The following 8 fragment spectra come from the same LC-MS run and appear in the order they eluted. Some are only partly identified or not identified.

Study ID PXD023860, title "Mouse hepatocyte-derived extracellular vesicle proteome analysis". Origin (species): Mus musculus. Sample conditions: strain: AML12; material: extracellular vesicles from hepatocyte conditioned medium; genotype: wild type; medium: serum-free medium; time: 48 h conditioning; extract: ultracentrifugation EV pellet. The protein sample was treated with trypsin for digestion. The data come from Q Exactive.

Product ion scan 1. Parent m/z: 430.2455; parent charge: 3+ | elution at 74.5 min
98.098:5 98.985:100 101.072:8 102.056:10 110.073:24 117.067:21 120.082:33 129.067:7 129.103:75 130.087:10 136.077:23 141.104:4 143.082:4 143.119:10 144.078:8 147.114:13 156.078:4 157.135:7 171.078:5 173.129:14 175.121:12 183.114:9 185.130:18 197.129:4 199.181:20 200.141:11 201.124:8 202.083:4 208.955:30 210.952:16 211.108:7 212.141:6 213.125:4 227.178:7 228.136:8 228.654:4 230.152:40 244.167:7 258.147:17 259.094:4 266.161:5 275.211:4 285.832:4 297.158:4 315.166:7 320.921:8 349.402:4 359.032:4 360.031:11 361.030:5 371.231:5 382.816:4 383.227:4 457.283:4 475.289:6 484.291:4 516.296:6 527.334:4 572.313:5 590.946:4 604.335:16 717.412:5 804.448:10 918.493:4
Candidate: (cam)-SLLNSLEEAKK
Confidence: leaning, 65%
Also possible: n/a
Ions assigned:
102.06 → imm(E)
117.07 → a1
129.10 → y1-H2O
130.09 → y1-NH3
147.11 → y1
230.15 → a2
258.15 → b2
275.21 → y2
297.16 → int(LNS-H2O)
315.17 → int(LNS)
371.23 → b3
457.28 → y4-H2O
475.29 → y4
516.30 → y9++
572.31 → b5
604.34 → y5
717.41 → y6
804.45 → y7
918.49 → y8

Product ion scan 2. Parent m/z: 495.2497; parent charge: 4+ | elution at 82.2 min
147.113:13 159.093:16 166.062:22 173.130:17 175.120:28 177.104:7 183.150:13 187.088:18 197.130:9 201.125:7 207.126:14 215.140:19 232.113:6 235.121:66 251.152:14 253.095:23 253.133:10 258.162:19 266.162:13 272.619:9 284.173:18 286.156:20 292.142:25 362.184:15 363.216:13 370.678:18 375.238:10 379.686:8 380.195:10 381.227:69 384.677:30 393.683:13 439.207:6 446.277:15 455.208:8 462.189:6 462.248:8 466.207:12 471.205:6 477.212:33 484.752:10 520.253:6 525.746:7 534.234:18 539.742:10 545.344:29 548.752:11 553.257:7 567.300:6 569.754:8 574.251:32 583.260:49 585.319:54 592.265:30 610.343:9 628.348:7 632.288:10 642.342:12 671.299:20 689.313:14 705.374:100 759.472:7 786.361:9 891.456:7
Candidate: ELHDPH(cam)YFSPIGFPHK
Confidence: tentative, 55%
Also possible: ELHD(cam)PHYFSPIGFPHK, doubtful, 10%
Ions assigned, assuming the first:
147.11 → y1
215.14 → a2
266.16 → y2-H2O
284.17 → y2
362.18 → b3-H2O
363.22 → y3-H2O
380.20 → b3
381.23 → y3
384.68 → b6-H2O++
393.68 → b6++
455.21 → int(PH(cam)Y)
466.21 → b7-H2O++
477.21 → b4-H2O
539.74 → b8-H2O++
548.75 → b8++
583.26 → b9-H2O++
585.32 → y5
689.31 → int(PH(cam)YFS)
786.36 → b6

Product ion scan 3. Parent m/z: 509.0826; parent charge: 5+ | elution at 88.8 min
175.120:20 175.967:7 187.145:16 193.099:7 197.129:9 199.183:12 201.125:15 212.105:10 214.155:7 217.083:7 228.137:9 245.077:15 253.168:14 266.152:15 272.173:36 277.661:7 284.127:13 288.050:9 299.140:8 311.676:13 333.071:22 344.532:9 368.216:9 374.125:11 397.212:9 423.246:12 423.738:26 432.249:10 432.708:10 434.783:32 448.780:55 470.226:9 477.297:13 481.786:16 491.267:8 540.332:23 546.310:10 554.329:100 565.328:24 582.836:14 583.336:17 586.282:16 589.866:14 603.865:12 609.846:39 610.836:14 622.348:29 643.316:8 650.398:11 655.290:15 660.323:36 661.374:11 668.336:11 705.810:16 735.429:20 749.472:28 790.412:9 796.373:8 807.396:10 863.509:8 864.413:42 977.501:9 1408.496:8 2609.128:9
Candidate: LRPRPYLPNVDEEVQIGH(cam)VPR
Confidence: leaning, 75%
Also possible: n/a
Ions assigned:
175.12 → y1
253.17 → b2-NH3
272.17 → y2
311.68 → y5++
368.22 → y6++
423.74 → y7-NH3++
432.25 → y7++
448.78 → b7++
481.79 → y8++
546.31 → y9++
554.33 → b9++
565.33 → y4
603.87 → b10++
610.84 → y10++
622.35 → y5
661.37 → b11++
668.34 → y11++
735.43 → y6
790.41 → b13++

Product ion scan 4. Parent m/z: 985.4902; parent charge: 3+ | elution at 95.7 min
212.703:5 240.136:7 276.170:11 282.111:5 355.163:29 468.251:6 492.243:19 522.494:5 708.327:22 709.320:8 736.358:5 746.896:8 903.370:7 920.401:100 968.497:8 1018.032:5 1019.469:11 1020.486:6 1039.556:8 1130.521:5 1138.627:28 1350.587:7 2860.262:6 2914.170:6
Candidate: LGQGGVQK(cam)VDVPAADLSDQVPDTDSETR
Confidence: doubtful, 15%
Also possible: (cam)-LGQGGVQKVDVPAADLSDQVPDTDSETR, doubtful, 15%
Ions assigned, assuming the first:
240.14 → int(PAA)
276.17 → y2
355.16 → int(PAAD)
468.25 → int(PAADL)
492.24 → y4
708.33 → y6
746.90 → b15++
903.37 → y8-NH3
920.40 → y8
968.50 → b19++
1018.03 → b20++
1019.47 → y9
1039.56 → b10
1138.63 → b11

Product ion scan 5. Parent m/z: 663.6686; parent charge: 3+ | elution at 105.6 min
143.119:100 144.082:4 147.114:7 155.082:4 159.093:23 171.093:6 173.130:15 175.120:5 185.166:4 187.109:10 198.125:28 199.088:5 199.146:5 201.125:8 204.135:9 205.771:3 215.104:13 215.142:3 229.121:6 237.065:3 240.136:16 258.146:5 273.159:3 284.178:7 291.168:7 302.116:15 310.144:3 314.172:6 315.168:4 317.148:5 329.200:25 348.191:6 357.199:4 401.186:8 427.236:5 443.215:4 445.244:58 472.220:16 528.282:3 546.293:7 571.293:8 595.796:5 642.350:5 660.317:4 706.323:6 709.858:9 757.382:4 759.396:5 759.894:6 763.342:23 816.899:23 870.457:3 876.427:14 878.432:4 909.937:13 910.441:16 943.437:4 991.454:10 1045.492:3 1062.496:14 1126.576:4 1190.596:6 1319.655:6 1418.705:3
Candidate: (cam)-IWDVVEKADIGC(cam)TPGSGK
Confidence: fairly confident, 85%
Also possible: n/a
Modified residues: carbamidomethylation on the N-terminus and carbamidomethylation on C12; Calculated mass: 1987.9673 Da; Taxon: Mus musculus; Order not shown by the fragments: none
Ions assigned:
143.12 → a1
147.11 → y1
155.08 → int(PG)
159.09 → imm(W)
187.11 → y2-NH3
199.15 → int(VV)
201.13 → int(VE-CO)
204.14 → y2
215.10 → int(DV)
229.12 → int(VE)
240.14 → int(EK-H2O)
258.15 → int(EK)
273.16 → y3-H2O
291.17 → y3
302.12 → int(WD)
314.17 → int(DVV)
315.17 → int(KAD)
329.20 → a2
348.19 → y4
357.20 → b2
401.19 → int(WDV)
427.24 → y5-H2O
443.22 → int(DVVE)
445.24 → y5
472.22 → b3
528.28 → y6-H2O
546.29 → y6
571.29 → b4
595.80 → y12++
642.35 → b11++
660.32 → y13++
706.32 → y7
709.86 → y14++
759.40 → y15++
759.89 → y15++ isotope
763.34 → y8
816.90 → y16++
876.43 → y9
909.94 → y17++
910.44 → y17++ isotope
991.45 → y10
1062.50 → y11
1190.60 → y12
1319.66 → y13
1418.71 → y14

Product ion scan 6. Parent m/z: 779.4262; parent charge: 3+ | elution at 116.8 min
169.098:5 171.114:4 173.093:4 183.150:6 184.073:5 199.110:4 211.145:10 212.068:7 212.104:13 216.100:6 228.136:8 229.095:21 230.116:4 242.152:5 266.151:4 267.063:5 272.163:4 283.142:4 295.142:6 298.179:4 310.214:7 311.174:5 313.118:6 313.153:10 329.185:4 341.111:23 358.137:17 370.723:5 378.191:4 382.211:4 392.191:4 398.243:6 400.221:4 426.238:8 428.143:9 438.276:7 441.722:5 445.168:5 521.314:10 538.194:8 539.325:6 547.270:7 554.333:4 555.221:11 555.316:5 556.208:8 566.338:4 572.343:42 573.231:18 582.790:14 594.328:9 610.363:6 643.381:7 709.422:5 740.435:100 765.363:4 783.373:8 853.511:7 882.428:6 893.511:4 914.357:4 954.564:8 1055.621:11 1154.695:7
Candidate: (cam)-NGESQPLVQTAVTTIPAPTNLK
Confidence: leaning, 70%
Also possible: n/a
Ions assigned:
169.10 → int(PA)
171.11 → int(AV)
173.09 → int(TA)
183.15 → int(PL-CO)
199.11 → int(PT)
211.15 → int(PL)
212.07 → b2-NH3
212.10 → int(QT-H2O)
216.10 → int(SQ)
228.14 → int(VQ)
229.10 → b2
230.12 → int(QT)
266.15 → int(PAP)
272.16 → int(TAV)
295.14 → int(SQP-H2O)
310.21 → int(PLV)
311.17 → int(VQT-H2O)
313.15 → int(SQP)
329.19 → int(VQT)
341.11 → b3-NH3
358.14 → b3
370.72 → y7++
400.22 → int(VQTA)
426.24 → int(SQPL)
428.14 → b4-NH3
438.28 → int(QPLV)
445.17 → b4
539.33 → int(PLVQT)
554.33 → y5-H2O
555.22 → b5-H2O
555.32 → y5-NH3
556.21 → b5-NH3
572.34 → y5
573.23 → b5
594.33 → int(PAPTNL)
610.36 → int(PLVQTA)
643.38 → y6
740.44 → y7
765.36 → b7-H2O
783.37 → b7
853.51 → y8
882.43 → b8
954.56 → y9
1055.62 → y10
1154.70 → y11

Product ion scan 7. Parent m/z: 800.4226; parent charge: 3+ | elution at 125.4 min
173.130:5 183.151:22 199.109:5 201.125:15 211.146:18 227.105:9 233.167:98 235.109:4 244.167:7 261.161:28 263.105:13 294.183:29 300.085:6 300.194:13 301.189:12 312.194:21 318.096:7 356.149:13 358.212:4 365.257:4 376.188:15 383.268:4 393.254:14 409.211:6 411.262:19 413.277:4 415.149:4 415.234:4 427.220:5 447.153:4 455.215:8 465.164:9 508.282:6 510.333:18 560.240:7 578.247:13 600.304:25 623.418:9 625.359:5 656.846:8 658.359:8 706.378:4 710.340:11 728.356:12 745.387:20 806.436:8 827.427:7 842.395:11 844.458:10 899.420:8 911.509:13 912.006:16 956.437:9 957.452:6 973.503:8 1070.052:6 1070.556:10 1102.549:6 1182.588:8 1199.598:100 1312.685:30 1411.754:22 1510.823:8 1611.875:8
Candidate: LFDSDPITVVLPEEVSK(cam)DNPK
Confidence: tentative, 55%
Also possible: LFDSDPITVVLPEEVSKD(cam)NPK, doubtful, 15%; LFDSDPITVVLPEEVSKDNPK(cam), doubtful, 5%
Ions assigned, assuming the first:
173.13 → int(TV-CO)
183.15 → int(PI-CO)
199.11 → int(PE-CO)
201.13 → int(TV)
211.15 → int(PI)
227.11 → int(PE)
233.17 → a2
235.11 → int(FD-CO)
244.17 → y2
261.16 → b2
263.11 → int(FD)
294.18 → int(PIT-H2O)
300.09 → int(DSD-H2O)
300.19 → int(TVV)
312.19 → int(PIT)
318.10 → int(DSD)
356.15 → int(PEE)
358.21 → y3
376.19 → b3
411.26 → int(PITV)
413.28 → int(ITVV)
415.15 → int(DSDP)
427.22 → int(DPIT)
455.22 → int(PEEV)
465.16 → int(FDSD)
510.33 → int(PITVV)
560.24 → b5-H2O
578.25 → b5
600.30 → y10++
623.42 → int(PITVVL)
656.85 → y11++
658.36 → y5
706.38 → y12++
728.36 → y6-NH3
745.39 → y6
806.44 → y14++
827.43 → y7-NH3
844.46 → y7
911.51 → y16++
912.01 → y16++ isotope
973.50 → y8
1070.05 → y19++
1070.56 → y19++ isotope
1102.55 → y9
1199.60 → y10
1312.69 → y11
1411.75 → y12
1510.82 → y13
1611.88 → y14

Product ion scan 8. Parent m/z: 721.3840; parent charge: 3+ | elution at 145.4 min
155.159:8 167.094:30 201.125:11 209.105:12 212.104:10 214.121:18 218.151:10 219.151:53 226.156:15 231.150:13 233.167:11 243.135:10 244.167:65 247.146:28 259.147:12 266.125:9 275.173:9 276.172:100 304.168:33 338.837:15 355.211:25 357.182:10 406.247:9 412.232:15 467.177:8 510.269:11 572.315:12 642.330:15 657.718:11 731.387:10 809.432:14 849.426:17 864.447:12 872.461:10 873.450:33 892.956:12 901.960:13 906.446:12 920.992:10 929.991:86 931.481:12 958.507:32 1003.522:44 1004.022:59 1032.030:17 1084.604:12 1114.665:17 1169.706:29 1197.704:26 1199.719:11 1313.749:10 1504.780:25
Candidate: (cam)-VFLENVIRDAVTYTEHAK
Confidence: doubtful, 30%
Also possible: n/a
Ions assigned:
201.13 → y2-NH3
218.15 → y2
276.17 → a2
304.17 → b2
355.21 → y3
357.18 → int(LEN)
510.27 → y9++
572.32 → b9++
642.33 → b5-H2O
864.45 → y15-H2O++
873.45 → y15++
920.99 → y16-H2O++
929.99 → y16++
1003.52 → y17++
1004.02 → y17++ isotope